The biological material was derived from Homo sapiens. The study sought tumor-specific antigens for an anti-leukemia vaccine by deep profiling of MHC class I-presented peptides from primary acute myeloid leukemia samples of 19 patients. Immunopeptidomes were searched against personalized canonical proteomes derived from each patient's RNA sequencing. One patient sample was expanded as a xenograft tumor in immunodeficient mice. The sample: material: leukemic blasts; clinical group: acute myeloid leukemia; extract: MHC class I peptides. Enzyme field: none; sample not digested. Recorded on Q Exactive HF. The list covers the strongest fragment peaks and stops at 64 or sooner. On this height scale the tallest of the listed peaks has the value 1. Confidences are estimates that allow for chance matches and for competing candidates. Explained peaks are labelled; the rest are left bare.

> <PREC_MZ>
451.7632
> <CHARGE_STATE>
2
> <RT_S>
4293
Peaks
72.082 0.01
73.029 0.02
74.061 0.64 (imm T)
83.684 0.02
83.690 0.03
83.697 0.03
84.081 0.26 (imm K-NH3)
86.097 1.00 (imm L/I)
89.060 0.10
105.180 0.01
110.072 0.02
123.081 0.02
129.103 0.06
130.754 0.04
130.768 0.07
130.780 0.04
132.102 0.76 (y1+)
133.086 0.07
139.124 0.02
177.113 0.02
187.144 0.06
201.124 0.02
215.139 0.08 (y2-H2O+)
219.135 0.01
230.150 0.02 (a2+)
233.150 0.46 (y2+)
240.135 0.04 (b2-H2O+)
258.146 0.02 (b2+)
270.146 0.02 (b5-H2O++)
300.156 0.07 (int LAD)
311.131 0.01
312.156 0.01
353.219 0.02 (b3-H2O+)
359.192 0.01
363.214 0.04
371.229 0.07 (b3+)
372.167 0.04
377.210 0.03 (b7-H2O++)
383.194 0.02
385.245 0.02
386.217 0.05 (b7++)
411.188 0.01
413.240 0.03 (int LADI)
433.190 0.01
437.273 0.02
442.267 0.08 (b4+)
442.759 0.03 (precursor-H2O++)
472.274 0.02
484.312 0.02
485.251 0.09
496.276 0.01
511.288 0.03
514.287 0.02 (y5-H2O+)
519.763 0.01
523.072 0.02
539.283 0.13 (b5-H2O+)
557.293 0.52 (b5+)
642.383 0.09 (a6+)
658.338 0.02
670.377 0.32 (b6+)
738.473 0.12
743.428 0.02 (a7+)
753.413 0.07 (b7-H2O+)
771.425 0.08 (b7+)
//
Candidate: KELADITL (99%)
PTMs: none
Calculated mass: 901.5120 Da
Mass error: -0.2 ppm
Share of listed intensity explained: 80%
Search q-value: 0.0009
Protein: Ubiquitin-conjugating enzyme E2 E1 (UBE2E1, P51965)
Taxon: Homo sapiens
Measured neutral mass: 901.512 Da
Residues the ladder does not order: K1-E2